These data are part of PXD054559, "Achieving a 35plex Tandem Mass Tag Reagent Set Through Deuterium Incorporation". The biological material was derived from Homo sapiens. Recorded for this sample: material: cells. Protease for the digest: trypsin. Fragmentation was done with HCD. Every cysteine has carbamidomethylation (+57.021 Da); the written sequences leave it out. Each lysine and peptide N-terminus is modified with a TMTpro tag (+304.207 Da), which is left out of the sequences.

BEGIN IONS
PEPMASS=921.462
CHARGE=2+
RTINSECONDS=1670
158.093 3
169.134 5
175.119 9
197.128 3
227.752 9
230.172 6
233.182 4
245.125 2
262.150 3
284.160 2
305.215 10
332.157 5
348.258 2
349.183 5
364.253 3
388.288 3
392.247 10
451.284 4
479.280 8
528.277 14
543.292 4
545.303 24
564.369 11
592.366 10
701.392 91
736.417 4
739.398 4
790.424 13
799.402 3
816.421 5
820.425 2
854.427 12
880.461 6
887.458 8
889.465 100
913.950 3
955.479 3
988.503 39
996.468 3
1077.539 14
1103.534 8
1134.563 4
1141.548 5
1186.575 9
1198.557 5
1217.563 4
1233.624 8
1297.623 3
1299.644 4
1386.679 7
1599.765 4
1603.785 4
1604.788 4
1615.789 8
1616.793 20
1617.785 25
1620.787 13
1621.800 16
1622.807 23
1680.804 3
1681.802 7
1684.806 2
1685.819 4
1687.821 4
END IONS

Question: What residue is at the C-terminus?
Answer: It is arginine (R).

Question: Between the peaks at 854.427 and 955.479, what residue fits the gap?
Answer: Here the gap is 101.052, a match for threonine (T) with its residue mass of 101.048.

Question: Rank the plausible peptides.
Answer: SSLM(ox)DTADGVPVSSR
Posterior probability: 99%

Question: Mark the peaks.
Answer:
mz,ion
158.093,y1-NH3
169.134,internal VP-CO
175.119,y1
197.128,internal VP
245.125,y2-NH3
262.150,y2
284.160,internal PVS
305.215,cleaved tag
332.157,y3-NH3
349.183,y3
364.253,a1
392.247,b1
451.284,a2
479.280,b2
528.277,y5-NH3
545.303,y5
564.369,a3
592.366,b3
701.392,y7
739.398,b4
790.424,b5-CH4SO
799.402,y8-NH3
816.421,y8
854.427,b5
887.458,y9
889.465,parent-CH4SO++
955.479,b6
988.503,y10
1077.539,b8-CH4SO
1103.534,y11
1134.563,b9-CH4SO
1141.548,b8
1186.575,y12-CH4SO
1198.557,b9
1233.624,b10-CH4SO
1297.623,b10
1386.679,y14-CH4SO

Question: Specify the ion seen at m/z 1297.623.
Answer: The peak at m/z 1297.623 is the ion b10, which here means the first 10 residues (SSLMDTADGV), charge 1+.